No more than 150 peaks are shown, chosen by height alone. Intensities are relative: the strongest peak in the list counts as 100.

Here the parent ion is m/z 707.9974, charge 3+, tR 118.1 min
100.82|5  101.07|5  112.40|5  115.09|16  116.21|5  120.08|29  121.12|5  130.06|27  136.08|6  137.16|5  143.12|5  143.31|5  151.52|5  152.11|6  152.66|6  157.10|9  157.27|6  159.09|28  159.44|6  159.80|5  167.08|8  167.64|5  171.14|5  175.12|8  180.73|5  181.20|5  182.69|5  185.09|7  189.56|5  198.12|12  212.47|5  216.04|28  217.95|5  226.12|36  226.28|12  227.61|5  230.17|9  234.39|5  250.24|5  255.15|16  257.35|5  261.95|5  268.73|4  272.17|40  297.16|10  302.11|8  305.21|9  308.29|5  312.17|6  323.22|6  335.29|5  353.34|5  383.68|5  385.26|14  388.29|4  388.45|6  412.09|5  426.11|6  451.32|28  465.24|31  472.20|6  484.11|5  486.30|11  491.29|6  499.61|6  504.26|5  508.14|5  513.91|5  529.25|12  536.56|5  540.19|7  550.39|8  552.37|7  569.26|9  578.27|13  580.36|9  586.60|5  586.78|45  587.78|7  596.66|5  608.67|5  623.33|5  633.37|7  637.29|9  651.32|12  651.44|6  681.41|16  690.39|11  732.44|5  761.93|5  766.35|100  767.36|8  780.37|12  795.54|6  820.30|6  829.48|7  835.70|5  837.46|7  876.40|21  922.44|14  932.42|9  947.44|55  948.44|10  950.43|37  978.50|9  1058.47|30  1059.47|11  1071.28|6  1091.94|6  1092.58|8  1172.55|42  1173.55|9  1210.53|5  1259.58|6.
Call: (tmtpro)-C(cam)WDPSPQAY(ph)FTLPR
Conf.: almost certain, 99%
Precursor error: -0.6 ppm
Source protein: Segment polarity protein dishevelled homolog DVL-2 (DVL2, O14641)
Position in protein: 354-367
Precursor neutral mass: 2120.970 Da
Identified fragments:
  175.12 y(1)
  272.17 y(2)
  385.26 y(3)
  486.30 y(4)
  633.37 y(5)
  876.40 y(6)
  947.44 y(7)
  1172.55 y(9)
  586.78 y(9)(2+)
  1259.58 y(10)
  465.24 b(1)
  651.32 b(2)
  766.35 b(3)
  950.43 b(5)
  255.15 y(2)-NH3
  1058.47 y(8)-NH3
  529.25 y(8)-H2O(2+)
  578.27 y(9)-NH3(2+)
  932.42 b(5)-H2O
  623.33 a(2)
  922.44 a(5)
  157.10 int PS-CO
  167.08 int PS-H2O
  185.09 int PS
  198.12 int PQ-CO
  226.12 int PQ
  297.16 int PQA
  302.11 int WD
  540.19 int PQAY(ph)
  101.07 immonium Q
  120.08 immonium F
  136.08 immonium Y
  159.09 immonium W
  216.04 immonium Y(ph)
  305.21 intact tag
  767.36 b(3) iso1
  948.44 y(7) iso1
  1059.47 y(8)-NH3 iso1
  1173.55 y(9) iso1

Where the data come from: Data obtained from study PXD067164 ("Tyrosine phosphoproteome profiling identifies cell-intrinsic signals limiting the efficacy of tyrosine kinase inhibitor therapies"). Sample origin: Homo sapiens. Experimental condition: material: cultured cancer cells; medium: RPMI-1640 with 10% FBS; extract: phosphotyrosine peptide immunoprecipitation then Fe-NTA enrichment. The protease here was trypsin. Spectra were acquired by HCD fragmentation; the instrument was Orbitrap Exploris 480.